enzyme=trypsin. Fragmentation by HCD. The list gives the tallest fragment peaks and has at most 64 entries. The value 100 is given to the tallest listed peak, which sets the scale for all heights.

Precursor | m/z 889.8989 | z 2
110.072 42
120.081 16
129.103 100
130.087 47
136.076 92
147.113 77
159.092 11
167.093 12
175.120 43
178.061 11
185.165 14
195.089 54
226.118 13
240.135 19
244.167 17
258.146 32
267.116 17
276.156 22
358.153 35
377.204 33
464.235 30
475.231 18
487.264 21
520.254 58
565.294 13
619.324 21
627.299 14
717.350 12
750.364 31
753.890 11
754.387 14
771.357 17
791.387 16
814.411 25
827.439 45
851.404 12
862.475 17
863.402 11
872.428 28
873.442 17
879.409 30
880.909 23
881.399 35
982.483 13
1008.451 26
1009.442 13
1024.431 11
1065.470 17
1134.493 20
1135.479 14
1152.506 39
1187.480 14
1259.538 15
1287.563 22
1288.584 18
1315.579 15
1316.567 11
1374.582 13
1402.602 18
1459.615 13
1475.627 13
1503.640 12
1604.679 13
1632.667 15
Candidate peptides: {"RFTDVMEEGSYSTEK": 0.99}
Modified residues: none | Molecular formula: C75H115N19O29S | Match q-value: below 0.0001 | Neutral mass: 1777.783 Da | Order taken from the database: R1-F2
Ions assigned: imm F at 120.08, y1-H2O at 129.10, y1-NH3 at 130.09, imm Y at 136.08, y1 at 147.11, y2-H2O at 258.15, y2 at 276.16, y3 at 377.20, y4 at 464.24, b4 at 520.25, b5 at 619.32, y5 at 627.30, b6 at 750.36, y7 at 771.36, b7 at 879.41, precursor-H2O++ at 880.91, precursor-NH3++ at 881.40, b8 at 1008.45, b9 at 1065.47, b10-H2O at 1134.49, b10-NH3 at 1135.48, b10 at 1152.51, y11 at 1259.54, b11 at 1315.58, y12 at 1374.58, b12 at 1402.60, y13 at 1475.63, b13 at 1503.64, y14-H2O at 1604.68